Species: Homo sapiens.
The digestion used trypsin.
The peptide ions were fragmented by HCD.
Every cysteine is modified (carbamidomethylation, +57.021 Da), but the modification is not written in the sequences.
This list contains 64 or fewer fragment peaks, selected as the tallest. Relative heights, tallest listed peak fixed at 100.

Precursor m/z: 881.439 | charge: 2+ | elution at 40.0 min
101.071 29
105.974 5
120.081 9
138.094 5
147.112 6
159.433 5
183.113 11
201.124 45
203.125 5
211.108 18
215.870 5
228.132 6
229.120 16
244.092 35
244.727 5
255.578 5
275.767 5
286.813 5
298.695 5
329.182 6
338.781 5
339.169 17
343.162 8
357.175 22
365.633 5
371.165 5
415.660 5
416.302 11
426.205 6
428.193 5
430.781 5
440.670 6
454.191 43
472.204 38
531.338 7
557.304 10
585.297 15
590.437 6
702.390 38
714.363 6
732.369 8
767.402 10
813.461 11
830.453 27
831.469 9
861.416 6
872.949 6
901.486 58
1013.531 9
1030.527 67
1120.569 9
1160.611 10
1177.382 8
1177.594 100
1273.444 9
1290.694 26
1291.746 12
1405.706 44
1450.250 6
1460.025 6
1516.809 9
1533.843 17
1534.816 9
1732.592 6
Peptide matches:
  EVQDLFEAQGNDRLK	99%
Explained intensity: 73%; Backbone bonds with an ion: 10 of 14; Protein: Protein unc-45 homolog A (UNC45A, Q9H3U1); Order not fixed by the main ion series: E1-V2, G10-D12, R13-L14
Peak annotations:
| m/z | ion |
|---|---|
| 101.07 | imm. Q |
| 120.08 | imm. F |
| 147.11 | y1 |
| 201.12 | a2 |
| 211.11 | b2-H2O |
| 228.13 | internal VQ |
| 229.12 | b2 |
| 244.09 | internal QD |
| 329.18 | a3 |
| 339.17 | b3-H2O |
| 343.16 | internal VQD |
| 357.18 | b3 |
| 371.17 | internal AQGN |
| 416.30 | y3 |
| 454.19 | b4-H2O |
| 472.20 | b4 |
| 585.30 | b5 |
| 702.39 | y6 |
| 732.37 | b6 |
| 767.40 | y13++ |
| 830.45 | y7 |
| 901.49 | y8 |
| 1030.53 | y9 |
| 1177.59 | y10 |
| 1290.69 | y11 |
| 1405.71 | y12 |